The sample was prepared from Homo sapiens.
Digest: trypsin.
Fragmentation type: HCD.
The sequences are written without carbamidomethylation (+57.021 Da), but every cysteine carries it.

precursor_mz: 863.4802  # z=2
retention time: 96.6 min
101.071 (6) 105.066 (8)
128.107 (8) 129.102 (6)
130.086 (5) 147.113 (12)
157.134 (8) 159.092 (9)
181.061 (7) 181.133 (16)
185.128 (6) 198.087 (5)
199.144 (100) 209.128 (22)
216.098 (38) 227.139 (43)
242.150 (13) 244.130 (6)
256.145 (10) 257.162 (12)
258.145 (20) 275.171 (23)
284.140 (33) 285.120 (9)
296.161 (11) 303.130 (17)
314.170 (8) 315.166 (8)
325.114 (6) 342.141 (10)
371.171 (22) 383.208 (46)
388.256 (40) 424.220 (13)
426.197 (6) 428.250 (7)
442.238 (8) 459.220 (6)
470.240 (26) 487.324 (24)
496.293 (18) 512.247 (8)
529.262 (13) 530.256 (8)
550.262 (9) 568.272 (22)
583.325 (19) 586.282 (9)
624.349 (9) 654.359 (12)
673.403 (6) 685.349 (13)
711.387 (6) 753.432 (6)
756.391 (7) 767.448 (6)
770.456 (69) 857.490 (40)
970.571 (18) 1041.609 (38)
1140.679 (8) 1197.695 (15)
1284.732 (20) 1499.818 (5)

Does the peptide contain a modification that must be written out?
Affirmative: acetylation on the N-terminus.

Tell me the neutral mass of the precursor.
Multiplying (m/z − 1.00728) by 2 gives a neutral mass of 1724.946 Da.

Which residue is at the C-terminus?
Residue: lysine (K).

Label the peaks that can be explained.
  147.113 y1 +K
  275.171 y2 +Q
  388.256 y3 +I
  487.324 y4 +V
  673.403 y5 +W
  770.456 y6 +P
  857.490 y7 +S
  970.571 y8 +L
  1041.609 y9 +A
  1140.679 y10 +V
  1197.695 y11 +G
  1284.732 y12 +S
  1499.818 y14 +SQ
  227.139 b2 +(ac)-AI
  314.170 b3 +S
  529.262 b5 +QS
  586.282 b6 +G
  685.349 b7 +V
  756.391 b8 +A
  129.102 y1-18
  130.086 y1-17
  257.162 y2-18
  258.145 y2-17
  753.432 y6-17
  209.128 b2-18
  296.161 b3-18
  424.220 b4-18
  568.272 b6-18
  199.144 a2
  157.134 AL-28 internal
  185.128 AL internal
  198.087 SQ-18 internal
  216.098 SQ internal
  242.150 IQ internal
  244.130 SGV internal
  256.145 PW-28 internal
  284.140 PW internal
  285.120 SQS-18 internal
  303.130 SQS internal
  315.166 SGVA internal
  371.171 SPW internal
  383.208 PWV internal
  470.240 SPWV internal
  496.293 PWVI internal
  624.349 PWVIQ internal
  101.071 Imm-Q
  159.092 Imm-W

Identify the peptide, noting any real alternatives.
1) (ac)-AISQSGVALSPWVIQK (prob. 0.99)

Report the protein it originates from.
Bile salt-activated lipase (CEL, P19835), residues 236 to 251.